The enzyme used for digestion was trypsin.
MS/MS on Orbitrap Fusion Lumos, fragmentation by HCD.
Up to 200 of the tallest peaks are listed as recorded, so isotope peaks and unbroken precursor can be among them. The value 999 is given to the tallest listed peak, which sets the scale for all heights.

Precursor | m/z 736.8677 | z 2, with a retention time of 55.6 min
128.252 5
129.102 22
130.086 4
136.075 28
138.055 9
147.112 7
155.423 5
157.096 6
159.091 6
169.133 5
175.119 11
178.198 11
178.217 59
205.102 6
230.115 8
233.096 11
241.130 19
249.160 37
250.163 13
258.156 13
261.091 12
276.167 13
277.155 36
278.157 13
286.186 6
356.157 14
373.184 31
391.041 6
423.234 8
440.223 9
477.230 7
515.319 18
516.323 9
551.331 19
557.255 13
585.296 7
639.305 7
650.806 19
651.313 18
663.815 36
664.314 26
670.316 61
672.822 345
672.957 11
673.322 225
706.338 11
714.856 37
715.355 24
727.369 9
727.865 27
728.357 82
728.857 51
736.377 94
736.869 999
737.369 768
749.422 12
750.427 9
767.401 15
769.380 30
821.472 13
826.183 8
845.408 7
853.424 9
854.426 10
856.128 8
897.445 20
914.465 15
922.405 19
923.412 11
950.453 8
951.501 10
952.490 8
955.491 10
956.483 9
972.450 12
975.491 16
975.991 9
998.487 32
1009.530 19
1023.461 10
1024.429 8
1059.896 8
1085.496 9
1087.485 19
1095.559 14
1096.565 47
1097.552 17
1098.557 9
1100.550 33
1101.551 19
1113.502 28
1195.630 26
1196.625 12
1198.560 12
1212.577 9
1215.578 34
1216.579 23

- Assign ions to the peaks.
  147.112,y1 +K
551.331,y4 +TFR
767.401,y6 +SE
914.465,y7 +F
1100.550,y8 +W
1215.578,y9 +D
258.156,b2 +TR
373.184,b3 +D
706.338,b5 +WF
922.405,b7 +SE
1023.461,b8 +T
663.815,b10++ +FR
129.102,y1-H2O
130.086,y1-NH3
286.186,y2-NH3
897.445,y7-NH3
1198.560,y9-NH3
241.130,b2-NH3
356.157,b3-NH3
727.865,precursor-H2O++
728.357,precursor-NH3++
736.869,precursor++
159.091,imm. W
664.314,b10++ M+1
728.857,precursor-NH3++ M+1
737.369,precursor++ M+1
923.412,b7 M+1
1101.551,y8 M+1
1216.579,y9 M+1

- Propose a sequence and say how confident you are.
  TRDWFSETFRK
Est. probability: 99%
Probably co-isolated: MELERPGGNEVTQVGSTSYR/3 at m/z 737.35, with y1 175.119, b2 261.091, y6 670.316, y7 769.380, y9 998.487, y10 1097.552, b10 1113.502